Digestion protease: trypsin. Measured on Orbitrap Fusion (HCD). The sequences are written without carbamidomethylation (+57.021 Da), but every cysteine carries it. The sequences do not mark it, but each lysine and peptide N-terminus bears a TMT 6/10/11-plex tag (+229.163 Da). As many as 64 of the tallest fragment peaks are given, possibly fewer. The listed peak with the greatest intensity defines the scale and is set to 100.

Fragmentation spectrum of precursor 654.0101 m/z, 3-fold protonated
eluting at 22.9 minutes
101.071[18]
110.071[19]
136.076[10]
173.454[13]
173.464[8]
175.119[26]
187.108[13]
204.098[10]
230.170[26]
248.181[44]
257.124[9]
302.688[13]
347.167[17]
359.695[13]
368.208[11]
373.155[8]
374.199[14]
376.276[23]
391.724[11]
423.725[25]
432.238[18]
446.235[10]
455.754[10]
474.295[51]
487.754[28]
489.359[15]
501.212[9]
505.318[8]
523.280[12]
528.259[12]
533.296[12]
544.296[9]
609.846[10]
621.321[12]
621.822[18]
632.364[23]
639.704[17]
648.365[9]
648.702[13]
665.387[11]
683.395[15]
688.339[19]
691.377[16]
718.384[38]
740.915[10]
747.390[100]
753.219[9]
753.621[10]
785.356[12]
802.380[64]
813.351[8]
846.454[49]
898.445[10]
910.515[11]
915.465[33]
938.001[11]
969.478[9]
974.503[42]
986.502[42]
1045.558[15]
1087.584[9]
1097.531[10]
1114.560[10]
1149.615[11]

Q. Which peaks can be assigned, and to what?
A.
- y1, 175.119
- y3, 347.167
- y4, 446.235
- y6, 688.339
- y7, 802.380
- y8, 915.465
- y9, 986.502
- y10, 1114.560
- b3, 533.296
- b4, 632.364
- b5, 747.390
- b6, 846.454
- b8, 1045.558
- y7-NH3, 785.356
- y8-NH3, 898.445
- y9-NH3, 969.478
- y10-NH3, 1097.531
- b5-CH4SO, 683.395
- b7-CH4SO, 910.515
- Imm-Q, 101.071
- intact tag, 230.170

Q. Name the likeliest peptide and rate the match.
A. VM(ox)GVDVQALNNQVGDR [0.99]

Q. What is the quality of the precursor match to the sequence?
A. A theoretical m/z of 654.0088 puts the error at +1.9 ppm.

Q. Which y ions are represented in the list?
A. y1, y3, y4, y6, y7, y8, y9 and y10.